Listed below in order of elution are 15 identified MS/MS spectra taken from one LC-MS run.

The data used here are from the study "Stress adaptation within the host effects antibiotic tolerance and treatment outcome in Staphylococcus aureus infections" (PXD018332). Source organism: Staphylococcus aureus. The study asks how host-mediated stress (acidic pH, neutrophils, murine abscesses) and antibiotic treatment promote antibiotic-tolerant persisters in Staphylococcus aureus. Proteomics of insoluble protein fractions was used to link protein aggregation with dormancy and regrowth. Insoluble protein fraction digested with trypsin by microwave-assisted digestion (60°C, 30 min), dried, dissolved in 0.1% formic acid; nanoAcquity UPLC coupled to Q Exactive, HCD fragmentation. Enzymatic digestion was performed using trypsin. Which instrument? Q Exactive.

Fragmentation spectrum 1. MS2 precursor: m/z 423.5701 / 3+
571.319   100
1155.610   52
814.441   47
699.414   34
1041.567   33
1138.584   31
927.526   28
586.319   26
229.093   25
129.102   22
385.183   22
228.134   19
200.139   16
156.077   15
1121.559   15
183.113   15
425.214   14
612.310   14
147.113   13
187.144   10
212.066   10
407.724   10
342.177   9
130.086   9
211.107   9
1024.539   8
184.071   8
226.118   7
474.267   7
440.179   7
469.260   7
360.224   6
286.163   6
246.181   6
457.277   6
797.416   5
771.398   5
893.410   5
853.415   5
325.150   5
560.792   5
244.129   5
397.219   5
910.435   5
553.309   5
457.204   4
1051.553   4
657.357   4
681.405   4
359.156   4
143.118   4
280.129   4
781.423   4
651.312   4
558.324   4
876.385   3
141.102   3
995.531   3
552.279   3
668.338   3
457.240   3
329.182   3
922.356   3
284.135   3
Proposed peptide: INNLDKPNNVK, very high, 99%
PTMs: none | Formula: C54H93N17O18 | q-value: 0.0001
Peaks accounted for: y1 (147.113) | y2 (246.181) | y3 (360.224) | y4 (474.267) | y5 (571.319) | y5^2+ (286.163) | y6 (699.414) | y7 (814.441) | y7^2+ (407.724) | y8 (927.526) | y9 (1041.567) | y10 (1155.610) | b2 (228.134) | b3 (342.177) | y1-H2O (129.102) | y1-NH3 (130.086) | y4-NH3 (457.240) | y7-NH3 (797.416) | y9-NH3 (1024.539) | y10-NH3 (1138.584) | b2-NH3 (211.107) | b3-NH3 (325.150) | b5-H2O (552.279) | a2 (200.139) | internal-NN (229.093) | internal-DK (244.129) | internal-PNNV (425.214) | internal-NNLD (457.204)

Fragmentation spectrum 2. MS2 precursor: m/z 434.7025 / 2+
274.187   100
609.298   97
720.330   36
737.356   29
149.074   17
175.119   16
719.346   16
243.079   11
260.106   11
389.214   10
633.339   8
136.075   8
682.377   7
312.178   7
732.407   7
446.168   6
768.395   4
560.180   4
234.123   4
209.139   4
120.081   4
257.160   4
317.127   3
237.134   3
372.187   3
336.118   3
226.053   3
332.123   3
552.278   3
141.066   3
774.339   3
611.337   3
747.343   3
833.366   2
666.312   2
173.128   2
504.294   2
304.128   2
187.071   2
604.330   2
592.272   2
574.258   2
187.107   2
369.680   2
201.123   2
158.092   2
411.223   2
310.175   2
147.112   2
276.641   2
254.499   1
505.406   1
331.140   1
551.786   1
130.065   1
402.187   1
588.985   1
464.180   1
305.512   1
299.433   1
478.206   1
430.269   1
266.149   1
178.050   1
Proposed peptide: MQGYDVR, very high, 99%
PTMs: none | Formula: C36H57N11O12S | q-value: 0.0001
Peaks accounted for: y1 (175.119) | y2 (274.187) | y3 (389.214) | y4 (552.278) | y4^2+ (276.641) | y5 (609.298) | y6 (737.356) | b2 (260.106) | b3 (317.127) | y1-NH3 (158.092) | y2-NH3 (257.160) | y3-NH3 (372.187) | y5-NH3 (592.272) | y6-H2O (719.346) | y6-NH3 (720.330) | b2-NH3 (243.079) | internal-GYD (336.118) | internal-QGYD (464.180) | immonium Y (136.075)

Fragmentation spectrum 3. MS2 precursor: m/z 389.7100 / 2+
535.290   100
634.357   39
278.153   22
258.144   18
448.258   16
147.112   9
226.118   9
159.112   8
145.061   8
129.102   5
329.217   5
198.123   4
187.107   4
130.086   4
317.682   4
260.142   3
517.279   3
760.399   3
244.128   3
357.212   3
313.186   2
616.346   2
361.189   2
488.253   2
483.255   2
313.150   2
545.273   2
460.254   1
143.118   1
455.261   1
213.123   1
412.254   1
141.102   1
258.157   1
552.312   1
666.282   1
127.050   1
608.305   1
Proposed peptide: GSVSGLMK, very high, 99%
PTMs: none | Formula: C32H59N9O11S | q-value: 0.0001
Peaks accounted for: y1 (147.112) | y2 (278.153) | y4 (448.258) | y5 (535.290) | y6 (634.357) | y6^2+ (317.682) | b2 (145.061) | b3 (244.128) | y1-H2O (129.102) | y1-NH3 (130.086) | y2-H2O (260.142) | y5-H2O (517.279) | y6-H2O (616.346) | b2-H2O (127.050) | b3-H2O (226.118) | b4-H2O (313.150) | b6-H2O (483.255) | internal-SV-CO (159.112) | internal-SV (187.107) | internal-SGL (258.144) | internal-VSGL (357.212)

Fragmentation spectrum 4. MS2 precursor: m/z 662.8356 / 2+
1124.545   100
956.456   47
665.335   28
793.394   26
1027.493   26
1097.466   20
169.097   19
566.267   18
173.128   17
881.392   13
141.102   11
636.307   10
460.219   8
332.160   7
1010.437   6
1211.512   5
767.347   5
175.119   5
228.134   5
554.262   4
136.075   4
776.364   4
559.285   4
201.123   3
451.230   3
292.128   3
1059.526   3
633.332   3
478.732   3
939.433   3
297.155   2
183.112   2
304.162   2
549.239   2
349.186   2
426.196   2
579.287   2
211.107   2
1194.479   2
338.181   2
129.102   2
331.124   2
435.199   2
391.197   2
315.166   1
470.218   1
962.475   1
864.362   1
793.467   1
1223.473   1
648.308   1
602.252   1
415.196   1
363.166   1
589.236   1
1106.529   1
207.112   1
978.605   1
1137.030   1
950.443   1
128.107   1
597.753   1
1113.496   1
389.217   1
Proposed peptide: TVPAYQVNNYR, very high, 99%
PTMs: none | Formula: C59H89N17O18 | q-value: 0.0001
Peaks accounted for: y1 (175.119) | y2 (338.181) | y4 (566.267) | y5 (665.335) | y6 (793.394) | y7 (956.456) | y7^2+ (478.732) | y8 (1027.493) | y9 (1124.545) | b2 (201.123) | y3-NH3 (435.199) | y4-NH3 (549.239) | y5-NH3 (648.308) | y6-NH3 (776.364) | y7-NH3 (939.433) | y7-NH3^2+ (470.218) | y9-NH3^2+ (554.262) | b2-H2O (183.112) | a2 (173.128) | internal-PA-CO (141.102) | internal-PA (169.097) | internal-QV (228.134) | internal-YQ (292.128) | internal-PAY (332.160) | internal-AYQ (363.166) | internal-YQV (391.197) | internal-PAYQ (460.219) | internal-PAYQV (559.285) | immonium Y (136.075)

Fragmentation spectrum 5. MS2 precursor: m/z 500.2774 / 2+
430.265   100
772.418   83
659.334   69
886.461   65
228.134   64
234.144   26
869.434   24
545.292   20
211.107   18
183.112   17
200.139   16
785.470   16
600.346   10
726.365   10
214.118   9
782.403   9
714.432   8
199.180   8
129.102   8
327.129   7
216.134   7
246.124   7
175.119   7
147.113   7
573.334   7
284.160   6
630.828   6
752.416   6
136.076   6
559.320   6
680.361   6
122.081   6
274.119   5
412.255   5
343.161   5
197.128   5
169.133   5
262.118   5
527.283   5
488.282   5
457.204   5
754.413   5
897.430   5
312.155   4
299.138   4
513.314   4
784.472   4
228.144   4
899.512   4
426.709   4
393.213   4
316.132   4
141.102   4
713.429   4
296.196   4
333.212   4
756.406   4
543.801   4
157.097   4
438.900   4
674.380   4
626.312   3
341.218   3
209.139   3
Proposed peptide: ININDPVSK, very high, 99%
PTMs: none | Formula: C43H74N12O15 | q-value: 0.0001
Peaks accounted for: y1 (147.113) | y2 (234.144) | y3 (333.212) | y4 (430.265) | y5 (545.292) | y6 (659.334) | y7 (772.418) | y8 (886.461) | b2 (228.134) | b3 (341.218) | y1-H2O (129.102) | y2-H2O (216.134) | y4-H2O (412.255) | y5-H2O (527.283) | y7-H2O (754.413) | y8-NH3 (869.434) | b2-NH3 (211.107) | a2 (200.139) | internal-PV-CO (169.133) | internal-PV (197.128) | internal-PVS (284.160) | internal-DPV (312.155) | internal-NDP (327.129) | internal-IND (343.161) | internal-NIND (457.204)

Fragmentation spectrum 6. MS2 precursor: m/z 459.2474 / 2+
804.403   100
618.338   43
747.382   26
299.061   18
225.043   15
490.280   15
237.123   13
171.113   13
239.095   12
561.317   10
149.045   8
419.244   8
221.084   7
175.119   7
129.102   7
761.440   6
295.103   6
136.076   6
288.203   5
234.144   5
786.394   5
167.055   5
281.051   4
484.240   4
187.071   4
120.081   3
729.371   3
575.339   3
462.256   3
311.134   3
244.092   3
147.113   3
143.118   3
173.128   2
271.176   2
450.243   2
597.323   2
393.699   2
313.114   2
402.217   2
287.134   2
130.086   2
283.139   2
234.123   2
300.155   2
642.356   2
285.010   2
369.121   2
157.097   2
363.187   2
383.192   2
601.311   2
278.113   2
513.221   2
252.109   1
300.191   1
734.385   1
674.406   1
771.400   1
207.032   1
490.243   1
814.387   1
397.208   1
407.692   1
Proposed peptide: IGEGAAMLR, very high, 99%
PTMs: none | Formula: C38H68N12O12S | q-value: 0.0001
Peaks accounted for: y1 (175.119) | y2 (288.203) | y3 (419.244) | y4 (490.280) | y5 (561.317) | y6 (618.338) | y7 (747.382) | y8 (804.403) | b2 (171.113) | b3 (300.155) | y2-NH3 (271.176) | y3-NH3 (402.217) | y6-NH3 (601.311) | y7-H2O (729.371) | y8-H2O (786.394) | y8-H2O^2+ (393.699) | a2 (143.118) | prec-H2O^2+ (450.243) | internal-GE (187.071) | internal-GEG (244.092)

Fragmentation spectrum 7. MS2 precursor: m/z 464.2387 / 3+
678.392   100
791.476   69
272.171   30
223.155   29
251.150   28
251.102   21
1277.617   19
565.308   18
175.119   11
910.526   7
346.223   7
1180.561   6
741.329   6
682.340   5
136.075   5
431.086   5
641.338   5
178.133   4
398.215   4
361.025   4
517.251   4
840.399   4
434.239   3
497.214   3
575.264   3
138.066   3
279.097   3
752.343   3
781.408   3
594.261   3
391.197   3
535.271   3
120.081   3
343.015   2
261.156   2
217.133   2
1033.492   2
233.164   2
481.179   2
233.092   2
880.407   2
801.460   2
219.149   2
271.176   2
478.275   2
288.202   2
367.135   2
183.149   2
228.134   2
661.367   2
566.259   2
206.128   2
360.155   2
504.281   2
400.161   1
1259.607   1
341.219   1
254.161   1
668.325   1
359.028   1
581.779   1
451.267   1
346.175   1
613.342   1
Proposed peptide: LPFDHVFHHNK, high, 90%
PTMs: none | Formula: C66H91N19O15 | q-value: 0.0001
Peaks accounted for: y2 (261.156) | y3 (398.215) | y4 (535.271) | y5 (682.340) | y6 (781.408) | y8 (1033.492) | y8^2+ (517.251) | y9 (1180.561) | y10 (1277.617) | y9-H2O^2+ (581.779) | y10-H2O (1259.607) | a2 (183.149) | immonium F (120.081)
Probably co-isolated: HLLNYLR/2 at m/z 464.77, with y1 (175.119) | b2 (251.150) | y2 (288.202) | y3 (451.267) | b4 (478.275) | y4 (565.308) | b5 (641.338) | y5 (678.392) | y6 (791.476)

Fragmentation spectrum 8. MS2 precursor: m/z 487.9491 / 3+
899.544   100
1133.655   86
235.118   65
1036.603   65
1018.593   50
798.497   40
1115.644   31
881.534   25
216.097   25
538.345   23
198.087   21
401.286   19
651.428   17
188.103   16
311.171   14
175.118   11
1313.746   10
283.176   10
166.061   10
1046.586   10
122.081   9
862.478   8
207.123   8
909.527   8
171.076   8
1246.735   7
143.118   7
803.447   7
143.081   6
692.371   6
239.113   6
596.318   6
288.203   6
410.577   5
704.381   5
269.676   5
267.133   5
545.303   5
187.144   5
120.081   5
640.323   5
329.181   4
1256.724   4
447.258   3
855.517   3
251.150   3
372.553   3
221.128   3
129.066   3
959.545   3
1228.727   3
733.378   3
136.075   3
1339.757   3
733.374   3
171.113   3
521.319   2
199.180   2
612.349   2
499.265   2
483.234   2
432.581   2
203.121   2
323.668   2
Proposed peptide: NTIPHTFLHLIR, very high, 99%
PTMs: none | Formula: C68H108N20O16 | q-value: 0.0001
Peaks accounted for: y1 (175.118) | y2 (288.203) | y3 (401.286) | y4 (538.345) | y4^2+ (269.676) | y5 (651.428) | y6 (798.497) | y7 (899.544) | y8 (1036.603) | y9 (1133.655) | y10 (1246.735) | b2 (216.097) | b3 (329.181) | y4-NH3 (521.319) | y7-H2O (881.534) | y8-H2O (1018.593) | y9-H2O (1115.644) | y10-H2O (1228.727) | b2-H2O (198.087) | b3-H2O (311.171) | b6-H2O^2+ (323.668) | a2 (188.103) | internal-PH-CO (207.123) | internal-PH (235.118) | internal-HT (239.113) | internal-LH (251.150) | internal-PHTF (483.234) | internal-HTFL (499.265) | internal-PHTFL (596.318) | internal-PHTFLH (733.378) | immonium F (120.081)

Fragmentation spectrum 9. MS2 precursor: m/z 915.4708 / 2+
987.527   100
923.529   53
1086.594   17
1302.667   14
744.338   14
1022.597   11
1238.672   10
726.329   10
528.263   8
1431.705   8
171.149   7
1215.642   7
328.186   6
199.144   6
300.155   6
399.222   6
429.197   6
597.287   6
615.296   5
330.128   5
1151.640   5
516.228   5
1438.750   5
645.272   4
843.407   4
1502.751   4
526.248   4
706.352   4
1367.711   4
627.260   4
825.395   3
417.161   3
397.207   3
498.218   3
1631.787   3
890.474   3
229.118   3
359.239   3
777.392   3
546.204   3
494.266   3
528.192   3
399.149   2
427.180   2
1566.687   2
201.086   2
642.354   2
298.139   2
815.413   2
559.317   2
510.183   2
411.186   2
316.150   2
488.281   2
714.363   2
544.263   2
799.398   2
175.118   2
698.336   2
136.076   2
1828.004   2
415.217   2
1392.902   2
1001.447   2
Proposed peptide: VVEAESEVPLAM[+15.9949]AEALR, very high, 99%
PTMs: oxidation on M12 | Formula: C78H132N20O28S | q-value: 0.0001
Peaks accounted for: y1 (175.118) | y3 (359.239) | y4 (488.281) | y5 (559.317) | y6 (706.352) | y7 (777.392) | y8 (890.474) | y9 (987.527) | y9^2+ (494.266) | y10 (1086.594) | y11 (1215.642) | y12 (1302.667) | y13 (1431.705) | y14 (1502.751) | y15 (1631.787) | b2 (199.144) | b3 (328.186) | b4 (399.222) | b5 (528.263) | b6 (615.296) | b7 (744.338) | b8 (843.407) | y6-CH4SO (642.354) | y9-CH4SO (923.529) | y10-CH4SO (1022.597) | y11-CH4SO (1151.640) | y12-CH4SO (1238.672) | y13-CH4SO (1367.711) | y14-CH4SO (1438.750) | b6-H2O (597.287) | b7-H2O (726.329) | b8-H2O (825.395) | a2 (171.149) | a8 (815.413) | internal-EA (201.086) | internal-VE (229.118) | internal-SEV-H2O (298.139) | internal-VEA (300.155) | internal-SEV (316.150) | internal-EAE (330.128) | internal-EAES (417.161) | internal-VEAE (429.197)

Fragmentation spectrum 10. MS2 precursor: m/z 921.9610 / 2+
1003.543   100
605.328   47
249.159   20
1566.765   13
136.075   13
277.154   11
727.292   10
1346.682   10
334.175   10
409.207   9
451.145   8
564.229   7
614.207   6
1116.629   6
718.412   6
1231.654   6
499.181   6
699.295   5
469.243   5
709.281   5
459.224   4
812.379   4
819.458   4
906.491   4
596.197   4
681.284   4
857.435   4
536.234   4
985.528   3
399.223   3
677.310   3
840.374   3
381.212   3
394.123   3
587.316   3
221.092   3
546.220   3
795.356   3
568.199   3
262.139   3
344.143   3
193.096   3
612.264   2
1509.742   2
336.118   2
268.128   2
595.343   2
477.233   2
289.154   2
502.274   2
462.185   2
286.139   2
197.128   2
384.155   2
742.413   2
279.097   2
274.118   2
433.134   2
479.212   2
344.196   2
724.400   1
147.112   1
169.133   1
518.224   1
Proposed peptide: IYGYDDIPSTLPVFDK, very high, 99%
PTMs: none | Formula: C87H127N17O27 | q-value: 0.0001
Peaks accounted for: y1 (147.112) | y2 (262.139) | y3 (409.207) | y5 (605.328) | y6 (718.412) | y7 (819.458) | y8 (906.491) | y9 (1003.543) | y9^2+ (502.274) | y10 (1116.629) | y11 (1231.654) | y12 (1346.682) | y13 (1509.742) | y14 (1566.765) | b2 (277.154) | b3 (334.175) | b5 (612.264) | b6 (727.292) | b7 (840.374) | y5-H2O (587.316) | y9-H2O (985.528) | b6-H2O (709.281) | a2 (249.159) | a6 (699.295) | a7 (812.379) | internal-PV-CO (169.133) | internal-YG-CO (193.096) | internal-PV (197.128) | internal-YG (221.092) | internal-PST-H2O (268.128) | internal-YD (279.097) | internal-PST (286.139) | internal-GYD (336.118) | internal-DDI (344.143) | internal-PVF (344.196) | internal-YGY (384.155) | internal-YDD (394.123) | internal-IPST (399.223) | internal-GYDD (451.145) | internal-PVFD (459.224) | internal-YGYD (499.181) | internal-PSTLPV (595.343) | immonium Y (136.075)

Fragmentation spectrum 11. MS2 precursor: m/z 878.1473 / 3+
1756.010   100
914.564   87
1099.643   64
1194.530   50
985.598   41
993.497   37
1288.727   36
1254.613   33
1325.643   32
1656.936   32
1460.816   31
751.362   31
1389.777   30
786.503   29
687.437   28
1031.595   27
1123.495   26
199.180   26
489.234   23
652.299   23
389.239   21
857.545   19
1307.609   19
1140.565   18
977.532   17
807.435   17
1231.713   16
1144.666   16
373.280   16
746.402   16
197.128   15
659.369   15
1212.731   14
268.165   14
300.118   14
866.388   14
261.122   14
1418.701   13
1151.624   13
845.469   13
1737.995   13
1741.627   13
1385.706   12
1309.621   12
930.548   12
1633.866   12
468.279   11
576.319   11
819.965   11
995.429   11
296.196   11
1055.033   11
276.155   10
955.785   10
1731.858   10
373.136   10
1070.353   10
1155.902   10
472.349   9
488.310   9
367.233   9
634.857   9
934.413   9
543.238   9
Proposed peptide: IIPYLDYVDEQAINAGAVNTVLIK, high, 90%
PTMs: none | Formula: C121H194N28O37 | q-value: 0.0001
Peaks accounted for: y3 (373.280) | y4 (472.349) | y6 (687.437) | y7 (786.503) | y8 (857.545) | y9 (914.564) | y10 (985.598) | y11 (1099.643) | y12 (1212.731) | b8 (977.532) | a2 (199.180) | internal-DEQ (373.136) | internal-PYLD (489.234) | internal-PYLDY (652.299) | internal-PYLDYV (751.362)
Probably co-isolated: VPVATGSLTELTVVLEK/2 at m/z 878.51, with b2 (197.128) | y2 (276.155) | b3 (296.196) | b4 (367.233) | y3 (389.239) | b5 (468.279) | y4 (488.310) | y8 (930.548) | y9 (1031.595) | y11 (1231.713) | y12 (1288.727) | y13 (1389.777) | y14 (1460.816) | y16 (1656.936)

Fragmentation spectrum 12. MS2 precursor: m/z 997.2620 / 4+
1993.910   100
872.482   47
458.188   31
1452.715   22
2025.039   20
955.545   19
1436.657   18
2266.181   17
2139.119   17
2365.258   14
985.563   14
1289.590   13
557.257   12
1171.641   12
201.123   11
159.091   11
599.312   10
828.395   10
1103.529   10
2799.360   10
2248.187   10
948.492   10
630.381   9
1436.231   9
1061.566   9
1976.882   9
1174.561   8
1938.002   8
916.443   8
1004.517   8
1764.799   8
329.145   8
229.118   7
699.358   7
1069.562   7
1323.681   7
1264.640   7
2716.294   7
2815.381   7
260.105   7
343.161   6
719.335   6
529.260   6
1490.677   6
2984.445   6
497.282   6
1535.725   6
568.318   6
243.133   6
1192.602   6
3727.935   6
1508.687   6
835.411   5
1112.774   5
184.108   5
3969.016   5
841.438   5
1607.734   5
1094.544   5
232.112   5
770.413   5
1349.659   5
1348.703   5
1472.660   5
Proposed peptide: QMLEDTKPTTFSELVQISGLSHGTDVWLGNAQELIK, high, 90%
PTMs: none | Formula: C176H281N45O58S | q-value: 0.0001
Peaks accounted for: y5 (630.381) | y8 (872.482) | y9 (985.563) | y10 (1171.641) | y18 (1938.002) | y19 (2025.039) | y20^2+ (1069.562) | y21 (2266.181) | y22 (2365.258) | b2 (260.105) | b13 (1508.687) | b25 (2716.294) | b26 (2815.381) | y19-NH3^2+ (1004.517) | y21-H2O (2248.187) | b7-H2O (828.395) | b13-H2O (1490.677) | b16-NH3^2+ (916.443) | b25-H2O^2+ (1349.659) | b27-NH3 (2984.445) | a2 (232.112) | internal-AQE (329.145) | immonium W (159.091)
Probably co-isolated: DINDVFDAFQEMAHNVK/2 at m/z 996.96, with b2 (229.118) | b3 (343.161) | b4 (458.188) | y4 (497.282) | b5 (557.257) | y5 (568.318) | y6 (699.358) | y9 (1103.529) | y10 (1174.561) | y11 (1289.590) | y12 (1436.657) | y13 (1535.725) | y15 (1764.799)

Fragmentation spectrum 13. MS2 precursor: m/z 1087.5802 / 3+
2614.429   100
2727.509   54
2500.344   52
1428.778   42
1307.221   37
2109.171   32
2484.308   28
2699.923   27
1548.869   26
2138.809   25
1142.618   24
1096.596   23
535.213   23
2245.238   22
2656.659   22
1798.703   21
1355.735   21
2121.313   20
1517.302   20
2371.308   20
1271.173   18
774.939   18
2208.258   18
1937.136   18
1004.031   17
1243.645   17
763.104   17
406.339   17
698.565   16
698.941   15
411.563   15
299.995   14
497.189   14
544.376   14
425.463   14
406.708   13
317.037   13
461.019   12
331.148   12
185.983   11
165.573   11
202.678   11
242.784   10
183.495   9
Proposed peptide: GYNAEIIEYVGDFIKPINKPVYAAYTALK, high, 90%
PTMs: none | Formula: C155H234N34O43 | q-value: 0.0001
Peaks accounted for: y10 (1096.596) | y14 (1548.869) | y14^2+ (774.939) | y17 (1937.136) | y19 (2109.171) | y20 (2208.258) | y21 (2371.308) | y22 (2500.344) | y23^2+ (1307.221) | b5 (535.213)

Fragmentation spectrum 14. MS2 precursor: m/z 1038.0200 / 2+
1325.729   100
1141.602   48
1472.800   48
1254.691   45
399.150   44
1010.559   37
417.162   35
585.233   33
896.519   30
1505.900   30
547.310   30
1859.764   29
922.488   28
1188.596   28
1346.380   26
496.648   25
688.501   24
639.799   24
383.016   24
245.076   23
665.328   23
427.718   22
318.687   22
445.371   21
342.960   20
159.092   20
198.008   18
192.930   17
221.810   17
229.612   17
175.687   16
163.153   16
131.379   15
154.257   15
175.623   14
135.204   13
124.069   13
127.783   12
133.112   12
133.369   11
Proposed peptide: DEATWFALMNHLVDVSVK, very high, 99%
PTMs: none | Formula: C94H143N23O28S | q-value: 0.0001
Peaks accounted for: y5 (547.310) | y8 (896.519) | y9 (1010.559) | y10 (1141.602) | y11 (1254.691) | y12 (1325.729) | y13 (1472.800) | b2 (245.076) | b4 (417.162) | b4-H2O (399.150) | b5-H2O (585.233) | immonium W (159.092)

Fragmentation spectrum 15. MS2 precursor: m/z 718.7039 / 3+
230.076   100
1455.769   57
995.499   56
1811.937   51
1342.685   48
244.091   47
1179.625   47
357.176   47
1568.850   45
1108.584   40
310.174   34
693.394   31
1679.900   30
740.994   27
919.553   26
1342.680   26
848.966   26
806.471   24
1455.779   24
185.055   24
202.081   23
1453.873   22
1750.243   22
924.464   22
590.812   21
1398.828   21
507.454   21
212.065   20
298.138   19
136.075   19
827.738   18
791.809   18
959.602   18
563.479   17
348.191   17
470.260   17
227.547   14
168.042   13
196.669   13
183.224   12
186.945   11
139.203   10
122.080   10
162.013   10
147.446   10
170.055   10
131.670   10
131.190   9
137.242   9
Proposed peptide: DNIDQLLYAIADKLEEYK, very high, 99%
PTMs: none | Formula: C97H152N22O33 | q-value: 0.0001
Peaks accounted for: y2 (310.174) | y7 (924.464) | y8 (995.499) | y9 (1108.584) | y10 (1179.625) | y11 (1342.685) | y12 (1455.769) | y13 (1568.850) | y14^2+ (848.966) | y15 (1811.937) | b2 (230.076) | b2-H2O (212.065) | a2 (202.081) | internal-DQ (244.091) | internal-LYA (348.191) | internal-IDQ (357.176) | internal-IDQL (470.260) | immonium Y (136.075)